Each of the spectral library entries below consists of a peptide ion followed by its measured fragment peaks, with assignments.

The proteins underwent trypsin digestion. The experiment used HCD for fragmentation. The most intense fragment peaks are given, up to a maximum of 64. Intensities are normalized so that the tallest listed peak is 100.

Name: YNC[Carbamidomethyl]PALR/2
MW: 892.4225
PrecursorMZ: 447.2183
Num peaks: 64
120.0809 9
124.0394 4
126.9317 7
129.1022 17
130.0866 4
132.0760 3
133.0429 13 Imm-C(cam)
136.0757 100 Imm-Y
141.0658 3
147.0442 9
147.1128 12
157.1335 80
169.0970 3 int PA
173.1287 7
175.1195 19 y1
181.0969 3
183.1127 4
185.1284 64
185.1473 2
185.1650 8
191.0822 2
228.1348 4
228.6502 6 y4++
231.1142 3
233.0918 22
244.1663 3
250.1198 7 a2
256.1665 4
261.0874 15 b2-NH3
275.0798 3 int NC[Carbamidomethyl]
276.1553 2
278.1129 28 b2
283.5597 2
288.2036 6 y2
295.1409 3
308.6657 7 y5++
319.1636 16
344.1593 3
359.2420 17 y3
361.0255 4
389.2143 3
390.2171 3
421.1181 3 b3-NH3
438.1430 9 b3
439.2170 11
439.2740 3
456.2923 87 y4
491.2126 4
540.2672 8
598.3102 4
599.2984 3 y5-NH3
616.3226 68 y5
619.3152 4
637.3198 41
665.3442 11
688.3623 8
690.3524 3
693.3699 7
708.3566 37
713.3414 18 y6-NH3
730.3642 36 y6
741.3272 3
779.3867 3
831.4589 2
Conf.: confident